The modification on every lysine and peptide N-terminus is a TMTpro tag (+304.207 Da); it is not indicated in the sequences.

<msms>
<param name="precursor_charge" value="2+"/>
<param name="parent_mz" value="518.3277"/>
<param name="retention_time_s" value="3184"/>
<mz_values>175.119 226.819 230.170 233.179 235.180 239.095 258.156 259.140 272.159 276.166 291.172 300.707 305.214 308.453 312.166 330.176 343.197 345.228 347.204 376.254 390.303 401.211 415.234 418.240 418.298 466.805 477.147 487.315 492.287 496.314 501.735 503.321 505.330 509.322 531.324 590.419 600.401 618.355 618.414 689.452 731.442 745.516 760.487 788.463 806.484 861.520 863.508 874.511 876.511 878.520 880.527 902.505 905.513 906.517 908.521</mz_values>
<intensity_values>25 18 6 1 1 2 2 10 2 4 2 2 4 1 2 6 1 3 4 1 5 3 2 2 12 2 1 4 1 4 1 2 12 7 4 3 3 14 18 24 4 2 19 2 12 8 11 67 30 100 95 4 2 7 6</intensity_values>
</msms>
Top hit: LSLAATR (0.99)
Modified residues: only the fixed ones; Molecular formula: C39[13C]7H83N11[15N]2O13; Calculated monoisotopic mass: 1034.6409 Da; Precursor mass error: -0.0 ppm; Cleavages seen: 6 of 6; Measured neutral mass: 1034.641 Da
Interpreted peaks: 175.119 is y1 | 689.452 is b4 | 760.487 is b5 | 618.414 is b3 | 618.355 is y6 | 505.330 is b2 | 418.298 is b1 | 259.140 is y2-NH3 | 509.322 is p-H2O++ | 330.176 is y3-NH3 | 390.303 is a1 | 305.214 is cleaved tag | 347.204 is y3 | 276.166 is y2 | 531.324 is y5 | 487.315 is b2-H2O | 401.211 is y4-NH3 | 590.419 is a3 | 600.401 is b3-H2O | 418.240 is y4 | 272.159 is int(SLA) | 258.156 is y2-H2O | 343.197 is int(SLAA)

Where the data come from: Protein digestion was performed with trypsin. Tandem mass spectra were obtained on Orbitrap Fusion Lumos.